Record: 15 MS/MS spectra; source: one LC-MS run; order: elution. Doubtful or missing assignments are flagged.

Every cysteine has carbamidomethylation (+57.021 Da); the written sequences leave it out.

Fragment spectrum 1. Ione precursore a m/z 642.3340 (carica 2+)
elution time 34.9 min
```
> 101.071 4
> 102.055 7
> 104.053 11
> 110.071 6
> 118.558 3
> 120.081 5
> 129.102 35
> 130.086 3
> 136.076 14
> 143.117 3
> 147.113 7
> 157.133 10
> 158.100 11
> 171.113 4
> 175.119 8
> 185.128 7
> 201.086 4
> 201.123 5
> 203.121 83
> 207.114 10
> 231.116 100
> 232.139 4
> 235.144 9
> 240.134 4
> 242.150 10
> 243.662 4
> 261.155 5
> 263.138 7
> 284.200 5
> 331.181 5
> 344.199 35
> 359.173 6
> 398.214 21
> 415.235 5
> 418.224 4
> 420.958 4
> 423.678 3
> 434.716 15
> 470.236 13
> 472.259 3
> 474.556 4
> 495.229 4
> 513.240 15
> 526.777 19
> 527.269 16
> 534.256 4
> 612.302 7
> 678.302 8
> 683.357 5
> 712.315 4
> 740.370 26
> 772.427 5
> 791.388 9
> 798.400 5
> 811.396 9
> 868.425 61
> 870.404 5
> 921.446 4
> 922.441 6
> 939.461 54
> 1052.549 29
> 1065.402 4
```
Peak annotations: 104.053 is Imm-M; 110.071 is Imm-H; 129.102 is y1-H2O; 130.086 is y1-NH3; 143.117 is AV-CO internal; 147.113 is y1; 157.133 is IA-CO internal; 171.113 is AV internal; 185.128 is IA internal; 203.121 is a2; 231.116 is b2; 242.150 is IAG internal; 261.155 is y2; 344.199 is b3; 398.214 is y3; 415.235 is b4; 434.716 is y9^2; 470.236 is y10^2; 472.259 is b5; 495.229 is y4-H2O; 513.240 is y4; 526.777 is y11^2; 612.302 is y5; 740.370 is y7; 811.396 is y8; 868.425 is y9; 921.446 is y10-H2O; 922.441 is y10-NH3; 939.461 is y10; 1052.549 is y11
Peptide call: MVIAGAGAVDHNK at M+1 (confident)

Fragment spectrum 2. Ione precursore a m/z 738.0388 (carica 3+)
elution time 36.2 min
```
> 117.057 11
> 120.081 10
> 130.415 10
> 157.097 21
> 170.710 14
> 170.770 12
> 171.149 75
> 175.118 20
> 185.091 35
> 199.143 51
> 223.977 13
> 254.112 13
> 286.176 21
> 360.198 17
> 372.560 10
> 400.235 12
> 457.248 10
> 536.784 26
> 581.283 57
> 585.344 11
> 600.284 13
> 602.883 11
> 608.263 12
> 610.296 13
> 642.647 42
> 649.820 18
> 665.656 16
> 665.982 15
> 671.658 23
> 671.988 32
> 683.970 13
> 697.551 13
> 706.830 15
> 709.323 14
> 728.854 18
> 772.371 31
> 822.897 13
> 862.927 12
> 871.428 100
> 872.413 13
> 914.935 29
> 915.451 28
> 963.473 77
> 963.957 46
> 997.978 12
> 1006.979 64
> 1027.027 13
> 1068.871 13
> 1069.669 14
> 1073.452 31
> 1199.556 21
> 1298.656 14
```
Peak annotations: 157.097 is VG internal; 171.149 is a2; 175.118 is y1; 185.091 is SP internal; 199.143 is b2; 286.176 is b3; 400.235 is y3; 457.248 is y4; 585.344 is y5; 600.284 is y11^2; 642.647 is y19^3; 649.820 is y12^2; 671.658 is y20^3; 671.988 is y20^3 13C; 728.854 is y14^2; 772.371 is y15^2; 822.897 is y16^2; 871.428 is y17^2; 914.935 is y18^2; 963.473 is y19^2; 997.978 is y20-H2O^2; 1006.979 is y20^2; 1199.556 is y11; 1298.656 is y12
Peptide call: VVSPSPTSSAVGGQEQDKGPQR at M+1 (confident)

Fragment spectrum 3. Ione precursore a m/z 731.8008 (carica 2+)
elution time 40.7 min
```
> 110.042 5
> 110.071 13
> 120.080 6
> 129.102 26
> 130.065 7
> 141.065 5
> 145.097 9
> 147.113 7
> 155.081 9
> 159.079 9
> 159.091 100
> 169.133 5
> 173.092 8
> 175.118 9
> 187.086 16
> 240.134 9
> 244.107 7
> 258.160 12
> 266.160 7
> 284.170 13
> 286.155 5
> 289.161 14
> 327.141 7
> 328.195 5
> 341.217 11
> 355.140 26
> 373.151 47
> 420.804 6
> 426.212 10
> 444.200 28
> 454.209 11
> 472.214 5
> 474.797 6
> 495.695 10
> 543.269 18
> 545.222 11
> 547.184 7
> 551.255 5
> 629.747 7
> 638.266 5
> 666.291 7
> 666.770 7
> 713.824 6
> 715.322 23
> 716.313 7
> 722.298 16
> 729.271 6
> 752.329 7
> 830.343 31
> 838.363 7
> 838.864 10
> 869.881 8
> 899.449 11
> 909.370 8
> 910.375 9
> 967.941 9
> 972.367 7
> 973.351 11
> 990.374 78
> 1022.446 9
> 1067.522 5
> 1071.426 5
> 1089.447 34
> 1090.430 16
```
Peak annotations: 110.071 is Imm-H; 129.102 is y1-H2O; 147.113 is y1; 159.079 is a2; 159.091 is Imm-W; 244.107 is GW internal; 258.160 is WV-CO internal; 266.160 is y2-H2O; 284.170 is y2; 286.155 is WV internal; 355.140 is b3-H2O; 373.151 is b3; 444.200 is y3; 454.209 is b4-H2O; 472.214 is b4; 495.695 is y8^2; 543.269 is y4; 545.222 is y9^2; 629.747 is y10-NH3^2; 638.266 is y10^2; 666.770 is y11^2; 715.322 is y6; 722.298 is p-H2O^2; 729.271 is b6-H2O; 830.343 is y7; 972.367 is y8-H2O; 973.351 is y8-NH3; 990.374 is y8; 1071.426 is y9-H2O; 1089.447 is y9
Peptide call: EGWVCDGDVCHK at M+1 (confident)

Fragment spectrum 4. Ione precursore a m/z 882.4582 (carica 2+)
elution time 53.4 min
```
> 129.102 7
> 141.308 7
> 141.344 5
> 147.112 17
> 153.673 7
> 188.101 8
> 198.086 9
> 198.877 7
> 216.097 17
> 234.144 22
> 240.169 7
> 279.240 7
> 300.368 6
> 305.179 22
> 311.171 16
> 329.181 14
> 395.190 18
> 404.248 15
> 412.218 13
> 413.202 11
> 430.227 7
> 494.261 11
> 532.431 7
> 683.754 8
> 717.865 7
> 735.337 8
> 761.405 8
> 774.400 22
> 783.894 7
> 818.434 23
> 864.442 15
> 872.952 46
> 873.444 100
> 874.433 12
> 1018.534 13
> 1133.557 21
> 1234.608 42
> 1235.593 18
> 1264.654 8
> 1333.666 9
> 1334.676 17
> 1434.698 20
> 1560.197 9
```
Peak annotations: 129.102 is y1-H2O; 147.112 is y1; 188.101 is a2; 198.086 is b2-H2O; 216.097 is b2; 234.144 is y2; 305.179 is y3; 311.171 is b3-H2O; 329.181 is b3; 404.248 is y4; 412.218 is b4-H2O; 413.202 is b4-NH3; 430.227 is b4; 717.865 is y13^2; 761.405 is y7; 774.400 is y14^2; 872.952 is p-H2O^2; 873.444 is p-NH3^2; 1018.534 is y9; 1133.557 is y10; 1234.608 is y11; 1333.666 is y12; 1334.676 is y12 13C
Peptide call: QSLTVTDEKVEEVASK at M+1 (confident)

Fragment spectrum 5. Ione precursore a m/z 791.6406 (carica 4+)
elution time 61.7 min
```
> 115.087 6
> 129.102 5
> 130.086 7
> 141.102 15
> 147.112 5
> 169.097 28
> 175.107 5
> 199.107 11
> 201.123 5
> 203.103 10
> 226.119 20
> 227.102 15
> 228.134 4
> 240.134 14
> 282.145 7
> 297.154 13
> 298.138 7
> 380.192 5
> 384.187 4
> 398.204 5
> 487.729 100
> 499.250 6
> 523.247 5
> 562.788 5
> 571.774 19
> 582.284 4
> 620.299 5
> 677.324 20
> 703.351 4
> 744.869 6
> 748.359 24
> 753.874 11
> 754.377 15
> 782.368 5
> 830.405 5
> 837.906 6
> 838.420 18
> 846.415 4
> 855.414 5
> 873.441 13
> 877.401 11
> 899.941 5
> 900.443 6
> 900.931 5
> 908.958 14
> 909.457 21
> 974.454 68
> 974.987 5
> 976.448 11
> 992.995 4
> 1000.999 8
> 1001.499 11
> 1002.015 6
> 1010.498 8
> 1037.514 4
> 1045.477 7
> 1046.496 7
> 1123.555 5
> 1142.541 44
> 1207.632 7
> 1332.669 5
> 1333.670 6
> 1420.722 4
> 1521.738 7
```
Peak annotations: 141.102 is PA-CO internal; 169.097 is PA internal; 175.107 is a2; 199.107 is TP internal; 203.103 is b2; 226.119 is PQ internal; 227.102 is PQ(deam) internal; 240.134 is PAA internal; 282.145 is b3-H2O; 297.154 is PQA internal; 298.138 is PQ(deam)A internal; 384.187 is PGQT internal; 398.204 is TPQA internal; 487.729 is y9^2; 499.250 is b5; 523.247 is y10^2; 571.774 is y11^2; 582.284 is b6-H2O; 620.299 is y5; 677.324 is y6; 703.351 is b13-H2O^2; 748.359 is y7; 846.415 is b16-H2O^2; 855.414 is b16^2; 877.401 is y8; 974.454 is y9; 974.987 is b19^2; 1001.499 is b20-H2O^2; 1010.498 is b20^2; 1142.541 is y11; 1521.738 is y30-H2O^2
Peptide call: TTPQATSPQ(deam)AWRPGQTPAAAPAPEAGQETSR at M+2 (tentative); alternatively TTPQATSPQAWRPGQ(deam)TPAAAPAPEAGQETSR at M+2 (tentative)

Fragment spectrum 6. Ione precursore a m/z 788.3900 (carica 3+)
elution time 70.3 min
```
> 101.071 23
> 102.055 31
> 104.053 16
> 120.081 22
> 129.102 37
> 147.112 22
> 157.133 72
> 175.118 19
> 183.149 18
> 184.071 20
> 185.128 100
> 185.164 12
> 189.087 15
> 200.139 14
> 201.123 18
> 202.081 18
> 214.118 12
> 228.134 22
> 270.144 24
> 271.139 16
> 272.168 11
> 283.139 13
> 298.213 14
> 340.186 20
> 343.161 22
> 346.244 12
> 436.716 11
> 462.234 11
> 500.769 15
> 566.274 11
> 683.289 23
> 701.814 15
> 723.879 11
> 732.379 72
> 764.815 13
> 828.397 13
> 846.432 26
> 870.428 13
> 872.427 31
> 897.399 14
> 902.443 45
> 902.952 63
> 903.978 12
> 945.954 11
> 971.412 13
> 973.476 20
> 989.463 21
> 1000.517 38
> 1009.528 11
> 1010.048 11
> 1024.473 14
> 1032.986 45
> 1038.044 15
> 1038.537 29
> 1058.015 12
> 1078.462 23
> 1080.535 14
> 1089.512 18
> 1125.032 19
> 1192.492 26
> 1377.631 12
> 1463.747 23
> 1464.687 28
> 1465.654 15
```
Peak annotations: 102.055 is Imm-E; 104.053 is Imm-M; 129.102 is y1-H2O; 147.112 is y1; 157.133 is a2; 185.128 is b2; 298.213 is b3; 340.186 is PIE internal; 346.244 is y3; 500.769 is y9^2; 902.443 is y16^2; 902.952 is y16^2 13C; 945.954 is y17^2; 989.463 is y18^2; 1000.517 is y9; 1024.473 is y19-NH3^2; 1032.986 is y19^2; 1080.535 is y20-H2O^2; 1089.512 is y20^2; 1125.032 is y21^2; 1377.631 is y12; 1464.687 is y13
Peptide call: IAISSSPIESEM(ox)TPDEALEAKK at M+1 (fairly confident)

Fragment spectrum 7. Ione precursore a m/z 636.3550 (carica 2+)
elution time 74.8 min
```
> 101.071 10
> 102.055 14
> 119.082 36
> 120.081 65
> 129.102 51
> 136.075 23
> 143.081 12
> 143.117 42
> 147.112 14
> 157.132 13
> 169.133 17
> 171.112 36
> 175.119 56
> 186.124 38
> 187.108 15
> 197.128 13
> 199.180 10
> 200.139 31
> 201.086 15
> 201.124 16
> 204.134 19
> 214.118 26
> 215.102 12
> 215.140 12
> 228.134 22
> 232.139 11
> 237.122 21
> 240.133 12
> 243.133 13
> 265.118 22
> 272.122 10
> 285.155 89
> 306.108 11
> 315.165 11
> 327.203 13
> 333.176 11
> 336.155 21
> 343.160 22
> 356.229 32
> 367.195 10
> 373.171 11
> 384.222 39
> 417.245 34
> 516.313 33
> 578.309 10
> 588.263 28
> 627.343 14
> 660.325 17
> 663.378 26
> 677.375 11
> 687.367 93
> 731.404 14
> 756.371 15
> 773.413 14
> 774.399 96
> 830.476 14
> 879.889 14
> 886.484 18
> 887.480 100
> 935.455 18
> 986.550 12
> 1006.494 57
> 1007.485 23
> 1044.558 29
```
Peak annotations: 102.055 is Imm-E; 129.102 is y1-H2O; 143.117 is a2; 147.112 is y1; 171.112 is b2; 186.124 is y2-H2O; 187.108 is y2-NH3; 204.134 is y2; 285.155 is b3; 315.165 is y3-H2O; 327.203 is LNV internal; 333.176 is y3; 356.229 is a4; 367.195 is b4-NH3; 384.222 is b4; 627.343 is p-NH3^2; 663.378 is b7-H2O; 687.367 is y7; 774.399 is y8; 887.480 is y9; 986.550 is y10
Peptide call: GLNVLSPGSLEGK at M+1 (confident)

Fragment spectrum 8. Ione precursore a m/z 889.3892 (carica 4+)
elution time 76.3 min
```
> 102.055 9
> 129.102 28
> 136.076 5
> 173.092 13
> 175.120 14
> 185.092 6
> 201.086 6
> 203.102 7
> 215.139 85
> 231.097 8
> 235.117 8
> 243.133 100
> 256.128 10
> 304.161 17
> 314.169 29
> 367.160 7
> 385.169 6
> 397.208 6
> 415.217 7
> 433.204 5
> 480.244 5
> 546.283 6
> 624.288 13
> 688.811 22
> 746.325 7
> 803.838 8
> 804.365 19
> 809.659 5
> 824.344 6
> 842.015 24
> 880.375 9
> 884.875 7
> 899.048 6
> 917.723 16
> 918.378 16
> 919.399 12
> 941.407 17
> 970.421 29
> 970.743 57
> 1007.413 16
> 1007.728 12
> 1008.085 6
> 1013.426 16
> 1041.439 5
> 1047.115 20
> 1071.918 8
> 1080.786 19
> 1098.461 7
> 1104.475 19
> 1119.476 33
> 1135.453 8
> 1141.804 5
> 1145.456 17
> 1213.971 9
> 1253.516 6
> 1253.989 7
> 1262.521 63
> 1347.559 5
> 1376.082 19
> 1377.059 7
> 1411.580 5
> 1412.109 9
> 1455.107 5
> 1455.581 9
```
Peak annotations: 102.055 is Imm-E; 136.076 is Imm-Y; 173.092 is AT internal; 175.120 is y1; 185.092 is TT-H2O internal; 201.086 is EA internal; 203.102 is TT internal; 215.139 is a2; 231.097 is TE internal; 235.117 is PH internal; 243.133 is b2; 304.161 is y2; 314.169 is b3; 397.208 is b4-H2O; 415.217 is b4; 433.204 is y3; 546.283 is y4; 624.288 is y10^2; 688.811 is y11^2; 746.325 is y12^2; 803.838 is y13^2; 804.365 is y6; 809.659 is y19^3; 842.015 is y20^3; 884.875 is p-NH3^4; 917.723 is y23^3; 919.399 is y7; 941.407 is y24^3; 970.421 is y25^3; 1007.413 is y16^2; 1013.426 is y26^3; 1047.115 is y27^3; 1071.918 is y17^2; 1080.786 is y28^3; 1104.475 is y29^3; 1119.476 is y9; 1145.456 is y18^2; 1213.971 is y19^2; 1253.516 is y20-H2O^2; 1253.989 is y20-NH3^2; 1262.521 is y20^2; 1347.559 is y22^2; 1376.082 is y23^2; 1411.580 is y24^2; 1455.107 is y25^2
Peptide call: LEATTESAGGLPHFEYEDDDEKAEDEELEER at M+1 (confident)

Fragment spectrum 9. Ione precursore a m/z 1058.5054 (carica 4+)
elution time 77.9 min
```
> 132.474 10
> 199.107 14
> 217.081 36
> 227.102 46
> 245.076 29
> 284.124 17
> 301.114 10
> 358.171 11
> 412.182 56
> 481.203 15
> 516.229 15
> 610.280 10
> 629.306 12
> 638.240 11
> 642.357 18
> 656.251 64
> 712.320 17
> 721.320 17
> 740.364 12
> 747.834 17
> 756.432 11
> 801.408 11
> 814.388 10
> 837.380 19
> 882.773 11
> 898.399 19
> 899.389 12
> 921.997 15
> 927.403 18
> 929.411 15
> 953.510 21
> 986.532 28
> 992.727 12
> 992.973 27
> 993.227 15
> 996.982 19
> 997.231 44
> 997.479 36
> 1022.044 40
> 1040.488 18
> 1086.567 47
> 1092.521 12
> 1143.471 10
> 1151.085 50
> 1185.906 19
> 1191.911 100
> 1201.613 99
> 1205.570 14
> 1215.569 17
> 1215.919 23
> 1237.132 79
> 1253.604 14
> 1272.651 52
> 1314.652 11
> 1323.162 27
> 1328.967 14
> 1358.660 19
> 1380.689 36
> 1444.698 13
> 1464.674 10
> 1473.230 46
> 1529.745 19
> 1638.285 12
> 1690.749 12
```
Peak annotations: 199.107 is PT internal; 217.081 is a2; 227.102 is EP internal; 245.076 is b2; 284.124 is PEG internal; 301.114 is GQD internal; 412.182 is PEGGA internal; 516.229 is PTTSE internal; 638.240 is b7-H2O; 642.357 is y11-H2O^2; 656.251 is b7; 756.432 is y13^2; 801.408 is y21^3; 921.997 is y16^2; 986.532 is y17^2; 996.982 is y38^4; 997.231 is y38^4 13C; 997.479 is y38^4 13C2; 1022.044 is y18^2; 1086.567 is y19^2; 1151.085 is y20^2; 1191.911 is y33^3; 1201.613 is y21^2; 1237.132 is y22^2; 1253.604 is y36^3; 1272.651 is y23^2; 1314.652 is y24-NH3^2; 1323.162 is y24^2; 1328.967 is y38^3; 1380.689 is y25^2; 1444.698 is y26^2; 1473.230 is y27^2; 1529.745 is y28^2
Peptide call: DEPEGGAPTTSELGQDTAATEEAETTELPRPSRPLSPYTK at M+2 (fairly confident)

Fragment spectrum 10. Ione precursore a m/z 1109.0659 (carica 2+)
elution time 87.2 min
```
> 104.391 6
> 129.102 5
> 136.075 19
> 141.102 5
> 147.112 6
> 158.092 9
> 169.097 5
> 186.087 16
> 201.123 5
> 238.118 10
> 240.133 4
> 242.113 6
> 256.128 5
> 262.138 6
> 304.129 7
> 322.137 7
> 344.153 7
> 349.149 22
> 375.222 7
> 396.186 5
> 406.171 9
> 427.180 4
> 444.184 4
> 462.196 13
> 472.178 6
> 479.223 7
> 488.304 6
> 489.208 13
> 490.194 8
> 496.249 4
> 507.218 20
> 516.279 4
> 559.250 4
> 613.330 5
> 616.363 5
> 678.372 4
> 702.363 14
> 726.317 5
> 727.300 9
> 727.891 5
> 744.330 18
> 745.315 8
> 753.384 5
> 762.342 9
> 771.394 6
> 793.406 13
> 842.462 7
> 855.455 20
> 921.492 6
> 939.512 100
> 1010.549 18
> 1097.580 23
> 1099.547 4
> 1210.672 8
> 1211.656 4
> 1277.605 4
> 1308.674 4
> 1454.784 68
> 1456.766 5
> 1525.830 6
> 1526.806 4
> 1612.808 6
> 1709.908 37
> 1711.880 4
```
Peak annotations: 129.102 is y1-H2O; 136.075 is Imm-Y; 141.102 is AP-CO internal; 147.112 is y1; 158.092 is a2; 169.097 is AP internal; 186.087 is b2; 201.123 is LS internal; 238.118 is GTP-H2O internal; 256.128 is GTP internal; 262.138 is y2; 304.129 is YGT-H2O internal; 322.137 is YGT internal; 349.149 is b3; 375.222 is y3; 406.171 is b4; 479.223 is a5; 488.304 is y4; 489.208 is b5-H2O; 490.194 is b5-NH3; 507.218 is b5; 516.279 is PFLSA internal; 613.330 is PSAPFL internal; 616.363 is y5; 727.891 is y13^2; 744.330 is b8-H2O; 745.315 is b8-NH3; 762.342 is b8; 842.462 is y7; 855.455 is y16^2; 921.492 is y8-H2O; 939.512 is y8; 1010.549 is y9; 1097.580 is y10; 1099.547 is p-H2O^2; 1210.672 is y11; 1277.605 is b13; 1454.784 is y13; 1525.830 is y14; 1709.908 is y16
Peptide call: NAYGTPSAPFLSAPPEQLLDK at M+1 (confident)

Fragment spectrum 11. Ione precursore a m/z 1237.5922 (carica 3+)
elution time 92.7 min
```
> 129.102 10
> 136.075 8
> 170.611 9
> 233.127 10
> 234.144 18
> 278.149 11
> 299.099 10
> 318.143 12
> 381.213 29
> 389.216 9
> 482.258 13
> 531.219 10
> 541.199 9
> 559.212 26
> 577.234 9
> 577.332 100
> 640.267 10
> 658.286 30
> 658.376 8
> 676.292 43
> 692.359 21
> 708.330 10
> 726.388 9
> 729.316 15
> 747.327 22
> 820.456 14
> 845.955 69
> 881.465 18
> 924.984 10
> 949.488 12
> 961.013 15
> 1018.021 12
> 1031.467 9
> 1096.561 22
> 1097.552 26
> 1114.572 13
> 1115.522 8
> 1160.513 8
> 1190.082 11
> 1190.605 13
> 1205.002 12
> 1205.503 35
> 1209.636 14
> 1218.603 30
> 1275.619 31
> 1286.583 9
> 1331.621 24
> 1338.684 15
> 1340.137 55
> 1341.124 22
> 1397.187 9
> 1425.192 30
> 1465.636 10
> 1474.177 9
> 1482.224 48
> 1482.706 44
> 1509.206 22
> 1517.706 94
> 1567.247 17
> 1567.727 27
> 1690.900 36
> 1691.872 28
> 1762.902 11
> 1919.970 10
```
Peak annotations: 129.102 is y1-H2O; 136.075 is Imm-Y; 234.144 is y2; 299.099 is b4-H2O; 318.143 is GPY internal; 381.213 is y3; 482.258 is PAALE internal; 559.212 is b6-H2O; 577.332 is y5; 658.286 is b7-H2O; 676.292 is b7; 692.359 is y6; 726.388 is y12^2; 729.316 is b8-H2O; 747.327 is b8; 820.456 is y7; 845.955 is y15^2; 881.465 is y16^2; 924.984 is y17^2; 949.488 is y8; 1018.021 is y19^2; 1031.467 is b11; 1096.561 is y9; 1160.513 is b12; 1190.082 is y23^2; 1209.636 is y10; 1218.603 is y24^2; 1275.619 is y25^2; 1331.621 is y26-NH3^2; 1338.684 is y11; 1340.137 is y26^2; 1425.192 is y28^2; 1482.224 is y29^2; 1509.206 is y30-NH3^2; 1517.706 is y30^2; 1567.247 is y31^2; 1690.900 is y15
Peptide call: DGSGPYVANGIENGGESADASAPAALELFEKDPVFSK at M+1 (confident)

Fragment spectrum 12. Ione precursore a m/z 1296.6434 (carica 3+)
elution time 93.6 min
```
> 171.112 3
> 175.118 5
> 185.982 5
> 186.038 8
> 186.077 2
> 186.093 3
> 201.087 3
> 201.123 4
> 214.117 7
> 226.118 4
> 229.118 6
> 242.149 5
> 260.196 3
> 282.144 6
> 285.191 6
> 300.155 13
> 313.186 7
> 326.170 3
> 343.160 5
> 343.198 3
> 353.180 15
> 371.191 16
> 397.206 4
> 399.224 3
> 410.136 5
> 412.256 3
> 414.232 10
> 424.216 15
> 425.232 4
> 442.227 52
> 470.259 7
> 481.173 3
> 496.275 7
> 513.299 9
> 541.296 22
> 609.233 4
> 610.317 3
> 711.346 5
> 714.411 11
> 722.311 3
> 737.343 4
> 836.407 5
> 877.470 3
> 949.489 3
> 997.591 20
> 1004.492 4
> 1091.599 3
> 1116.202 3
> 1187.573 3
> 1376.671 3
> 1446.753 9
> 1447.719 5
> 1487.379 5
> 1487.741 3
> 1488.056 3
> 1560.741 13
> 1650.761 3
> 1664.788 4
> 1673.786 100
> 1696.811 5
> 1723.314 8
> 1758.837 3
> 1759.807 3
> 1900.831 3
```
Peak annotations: 171.112 is VA internal; 175.118 is y1; 201.087 is EA internal; 201.123 is a2; 214.117 is AAA internal; 229.118 is b2; 242.149 is VAA internal; 282.144 is b3-H2O; 300.155 is b3; 313.186 is VAAA internal; 326.170 is VPE internal; 343.160 is EAAA internal; 343.198 is a4; 353.180 is b4-H2O; 371.191 is b4; 397.206 is AVPE internal; 414.232 is a5; 424.216 is b5-H2O; 442.227 is b5; 513.299 is a6; 541.296 is b6; 714.411 is y6; 877.470 is y7; 1091.599 is y9; 1376.671 is y24^2; 1446.753 is y12; 1447.719 is y26^2; 1560.741 is y28^2; 1664.788 is y30-H2O^2; 1673.786 is y30^2; 1696.811 is y14; 1723.314 is y31^2; 1758.837 is y32^2
Peptide call: EVAAAVPEPEAAAAVIAEEEKDSYPEELTYPTELVR at M+1 (fairly confident)

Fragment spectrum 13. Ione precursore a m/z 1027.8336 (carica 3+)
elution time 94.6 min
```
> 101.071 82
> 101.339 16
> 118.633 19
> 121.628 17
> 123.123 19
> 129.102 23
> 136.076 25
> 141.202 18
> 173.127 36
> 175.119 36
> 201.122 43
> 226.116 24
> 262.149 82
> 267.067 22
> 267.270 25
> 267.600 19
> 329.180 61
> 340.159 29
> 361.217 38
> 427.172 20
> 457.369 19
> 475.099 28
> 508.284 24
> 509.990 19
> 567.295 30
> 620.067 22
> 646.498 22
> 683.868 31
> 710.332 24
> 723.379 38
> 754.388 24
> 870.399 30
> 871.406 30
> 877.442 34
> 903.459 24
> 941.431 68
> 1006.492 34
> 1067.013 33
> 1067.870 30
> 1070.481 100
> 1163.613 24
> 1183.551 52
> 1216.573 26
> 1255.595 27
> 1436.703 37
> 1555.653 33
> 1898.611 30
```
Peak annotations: 101.071 is Imm-Q; 173.127 is a2; 175.119 is y1; 201.122 is b2; 262.149 is y2; 329.180 is b3; 340.159 is PQN internal; 361.217 is y3; 508.284 is y4; 723.379 is y6; 877.442 is y8-CH4SO; 1006.492 is y9-CH4SO; 1070.481 is y9
Peptide call: SLQPQNLQELTTTAGEDALEAM(ox)NTFVSR at M+1 (fairly confident)

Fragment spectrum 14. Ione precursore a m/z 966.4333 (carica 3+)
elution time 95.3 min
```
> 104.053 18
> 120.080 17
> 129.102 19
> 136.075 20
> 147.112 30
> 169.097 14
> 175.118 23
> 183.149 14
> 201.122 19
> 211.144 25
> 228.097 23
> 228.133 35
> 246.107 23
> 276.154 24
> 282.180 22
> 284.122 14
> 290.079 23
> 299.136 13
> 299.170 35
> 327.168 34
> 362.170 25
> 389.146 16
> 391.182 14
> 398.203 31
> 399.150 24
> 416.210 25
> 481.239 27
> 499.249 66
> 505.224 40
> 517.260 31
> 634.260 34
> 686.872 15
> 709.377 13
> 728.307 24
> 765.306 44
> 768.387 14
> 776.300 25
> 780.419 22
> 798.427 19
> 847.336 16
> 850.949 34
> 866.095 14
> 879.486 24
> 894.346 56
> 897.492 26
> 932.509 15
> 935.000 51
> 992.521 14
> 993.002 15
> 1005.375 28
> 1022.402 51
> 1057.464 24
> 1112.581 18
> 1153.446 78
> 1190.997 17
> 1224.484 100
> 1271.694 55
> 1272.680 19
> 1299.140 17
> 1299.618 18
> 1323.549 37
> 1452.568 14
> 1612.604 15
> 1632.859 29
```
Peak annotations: 104.053 is Imm-M; 129.102 is y1-H2O; 147.112 is y1; 183.149 is PL-CO internal; 201.122 is TV internal; 211.144 is PL internal; 228.097 is b3-H2O; 228.133 is AVG internal; 246.107 is b3; 276.154 is y2; 282.180 is PLA internal; 290.079 is CE internal; 327.168 is b4-H2O; 389.146 is CEV internal; 391.182 is y3; 398.203 is b5-H2O; 416.210 is b5; 499.249 is b6-H2O; 505.224 is y4; 517.260 is b6; 634.260 is y5; 709.377 is b8-H2O; 765.306 is y6; 780.419 is b9-H2O; 798.427 is b9; 879.486 is b10-H2O; 894.346 is y7; 897.492 is b10; 1005.375 is y8-NH3; 1022.402 is y8; 1153.446 is y9; 1224.484 is y10; 1323.549 is y11; 1612.604 is y13
Peptide call: SGTVATPLAVGMGAACEVAMQEMENDEK at M+1 (confident)

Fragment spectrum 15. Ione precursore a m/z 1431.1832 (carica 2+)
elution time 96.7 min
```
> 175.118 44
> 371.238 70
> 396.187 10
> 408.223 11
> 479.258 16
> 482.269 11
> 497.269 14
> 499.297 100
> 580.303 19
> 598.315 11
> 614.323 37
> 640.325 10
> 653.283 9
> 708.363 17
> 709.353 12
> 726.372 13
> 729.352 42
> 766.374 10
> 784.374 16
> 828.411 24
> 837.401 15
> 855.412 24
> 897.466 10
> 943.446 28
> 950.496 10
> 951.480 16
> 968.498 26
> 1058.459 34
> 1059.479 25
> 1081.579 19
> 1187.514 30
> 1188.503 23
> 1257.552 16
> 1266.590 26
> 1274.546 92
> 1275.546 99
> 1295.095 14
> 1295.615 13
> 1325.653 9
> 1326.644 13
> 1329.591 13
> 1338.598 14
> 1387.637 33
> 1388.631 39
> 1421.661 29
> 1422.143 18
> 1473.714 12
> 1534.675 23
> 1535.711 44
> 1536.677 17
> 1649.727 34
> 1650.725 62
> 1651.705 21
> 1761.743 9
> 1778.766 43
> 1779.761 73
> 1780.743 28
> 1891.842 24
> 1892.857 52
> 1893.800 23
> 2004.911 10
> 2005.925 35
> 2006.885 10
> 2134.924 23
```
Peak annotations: 175.118 is y1; 371.238 is y3; 408.223 is b5-H2O; 479.258 is b6-H2O; 482.269 is y4-NH3; 497.269 is b6; 499.297 is y4; 580.303 is b7-H2O; 598.315 is b7; 614.323 is y5; 640.325 is PATQEL internal; 708.363 is b8-H2O; 709.353 is b8-NH3; 726.372 is b8; 729.352 is y6; 828.411 is y7; 837.401 is b9-H2O; 855.412 is b9; 943.446 is y8; 950.496 is b10-H2O; 951.480 is b10-NH3; 968.498 is b10; 1058.459 is y9; 1081.579 is b11; 1187.514 is y10; 1274.546 is y11; 1275.546 is y11 13C; 1325.653 is b13; 1329.591 is y24-NH3^2; 1387.637 is y12; 1388.631 is y12 13C; 1421.661 is p-NH3^2; 1534.675 is y13; 1649.727 is y14; 1650.725 is y14 13C; 1761.743 is y15-NH3; 1778.766 is y15; 1779.761 is y15 13C; 1891.842 is y16; 1892.857 is y16 13C; 2004.911 is y17; 2005.925 is y17 13C
Peptide call: LASGPATQELLEDFLSEDDVDDQPVR at M+2 (confident)

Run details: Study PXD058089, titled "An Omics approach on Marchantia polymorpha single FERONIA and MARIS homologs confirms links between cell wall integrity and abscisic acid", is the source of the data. Taxon: Marchantia polymorpha. Thalli with rhizoids ground, urea/DTT extraction, chloroform-methanol precipitation, trypsin digest; pooled library SCX StageTip fractionation; EASY-nLC 1200 C18 nanoLC, Q Exactive Plus, data-dependent Top15 HCD. The sample: run type: fraction series; material: thallus with rhizoids; pooled conditions: Tak-1, Tak-2, Mpfer-1, Mpmri-1; extract: strong cation exchange fractionation; fraction: SCX fraction 6. The digest was prepared with trypsin. MS instrument: Q Exactive Plus | fragmentation: HCD.